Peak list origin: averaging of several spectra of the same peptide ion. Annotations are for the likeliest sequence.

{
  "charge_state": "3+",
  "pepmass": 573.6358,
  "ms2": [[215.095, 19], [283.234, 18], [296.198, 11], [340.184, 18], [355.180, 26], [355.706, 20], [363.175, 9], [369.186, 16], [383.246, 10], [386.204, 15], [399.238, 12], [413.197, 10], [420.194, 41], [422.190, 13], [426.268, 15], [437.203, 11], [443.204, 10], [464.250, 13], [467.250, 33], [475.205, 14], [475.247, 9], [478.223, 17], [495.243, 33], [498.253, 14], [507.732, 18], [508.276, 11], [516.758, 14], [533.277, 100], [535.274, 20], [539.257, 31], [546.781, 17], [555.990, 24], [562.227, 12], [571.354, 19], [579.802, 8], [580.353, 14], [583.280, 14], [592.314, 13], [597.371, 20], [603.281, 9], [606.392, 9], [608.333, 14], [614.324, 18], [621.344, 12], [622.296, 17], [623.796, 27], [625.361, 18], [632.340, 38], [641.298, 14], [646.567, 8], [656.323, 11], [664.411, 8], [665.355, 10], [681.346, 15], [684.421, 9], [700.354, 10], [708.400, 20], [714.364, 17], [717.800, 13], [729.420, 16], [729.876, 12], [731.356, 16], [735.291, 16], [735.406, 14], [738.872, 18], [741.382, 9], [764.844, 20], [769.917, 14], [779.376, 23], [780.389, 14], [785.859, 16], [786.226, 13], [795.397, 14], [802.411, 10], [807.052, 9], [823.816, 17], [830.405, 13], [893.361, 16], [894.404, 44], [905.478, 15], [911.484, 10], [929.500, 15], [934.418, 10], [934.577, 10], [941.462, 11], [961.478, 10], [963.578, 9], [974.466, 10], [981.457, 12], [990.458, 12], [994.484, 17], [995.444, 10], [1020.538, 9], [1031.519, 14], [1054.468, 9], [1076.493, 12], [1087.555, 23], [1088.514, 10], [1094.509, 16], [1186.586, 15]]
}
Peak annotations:
ion	m/z
y5	533.277
y8	894.404
y4	420.194
y6	632.340
b5-NH3	495.243
y10-NH3(2+)	539.257
y7	779.376
b7-H2O	708.400
b6	625.361
y10	1094.509
b11	1186.586
b6-NH3	608.333
y7+i	780.389
y8-CH4SO	830.405
y10-H2O	1076.493
y3	363.175
First choice: VQLGNITVDM[+15.9949]VLGGMR (90%)
Mods: oxidation on M10
Molecular formula: C72H127N21O23S2
Share of listed intensity explained: 27%
Backbone bonds with an ion: 7 of 15
Order not fixed by the main ion series: V1-I6, T7-V8, G14-R16

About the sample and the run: The biological material was derived from Zea mays. The method of fragmentation was CID.